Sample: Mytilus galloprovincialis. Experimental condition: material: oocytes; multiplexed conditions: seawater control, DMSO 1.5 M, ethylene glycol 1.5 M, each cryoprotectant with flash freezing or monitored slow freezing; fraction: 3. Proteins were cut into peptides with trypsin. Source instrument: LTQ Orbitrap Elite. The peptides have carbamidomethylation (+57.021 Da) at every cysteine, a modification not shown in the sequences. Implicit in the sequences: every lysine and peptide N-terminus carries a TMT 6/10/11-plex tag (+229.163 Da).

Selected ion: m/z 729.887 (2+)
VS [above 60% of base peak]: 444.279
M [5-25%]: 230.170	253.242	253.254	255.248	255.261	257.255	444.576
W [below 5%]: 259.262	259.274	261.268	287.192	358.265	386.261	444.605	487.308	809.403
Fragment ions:
809.40 y5
287.19 b1 +G
386.26 b2 +V
487.31 b3 +T
358.27 a2
230.17 tag ion
Candidates:
1. GVTYCGESK, 90%
Modified residues: only the fixed ones | Chemical formula: C57[13C]8H105N13[15N]2O20S | Theoretical neutral mass: 1457.7590 Da | Share of listed intensity explained: 9% | Backbone bonds with an ion: 4 of 8 | Neutral mass: 1457.759 Da | Residues the ladder does not order: C5-K9